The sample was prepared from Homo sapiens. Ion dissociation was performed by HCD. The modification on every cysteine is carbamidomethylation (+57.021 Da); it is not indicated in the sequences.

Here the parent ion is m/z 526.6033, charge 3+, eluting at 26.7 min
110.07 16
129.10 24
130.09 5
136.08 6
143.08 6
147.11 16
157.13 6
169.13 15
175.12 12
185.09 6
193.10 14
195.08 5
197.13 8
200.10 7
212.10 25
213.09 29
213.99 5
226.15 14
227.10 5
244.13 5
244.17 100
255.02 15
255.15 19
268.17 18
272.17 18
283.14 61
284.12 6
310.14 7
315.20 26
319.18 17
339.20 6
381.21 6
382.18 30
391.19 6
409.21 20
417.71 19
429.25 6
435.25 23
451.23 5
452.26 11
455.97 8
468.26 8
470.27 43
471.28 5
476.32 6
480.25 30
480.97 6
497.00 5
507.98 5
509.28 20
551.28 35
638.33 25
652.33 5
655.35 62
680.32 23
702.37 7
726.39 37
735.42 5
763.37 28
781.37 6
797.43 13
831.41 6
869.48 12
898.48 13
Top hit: PDPVAAETAAQGPTPR (confidence 99%)
Theoretical neutral mass: 1576.7845 Da; Precursor error: +2.2 ppm; Share of listed intensity explained: 56%; Neutral mass: 1576.788 Da; Order not shown by the fragments: P1-D2, Q11-G12, P13-T14
Ions assigned: internal AA (143.08), internal PV-CO (169.13), y1 (175.12), a2 (185.09), b2-H2O (195.08), internal PV (197.13), internal AQ (200.10), b2 (213.09), internal TAA (244.13), y2-NH3 (255.15), internal PVA (268.17), y2 (272.17), internal QGP (283.14), b3 (310.14), y6-H2O^2 (319.18), internal PVAA (339.20), a4 (381.21), b4-H2O (391.19), b4 (409.21), y4-H2O (452.26), y4 (470.27), b5 (480.25), b6 (551.28), y6-NH3 (638.33), y6 (655.35), b7 (680.32), y7 (726.39), b8-H2O (763.37), b8 (781.37), y8 (797.43), y9 (898.48)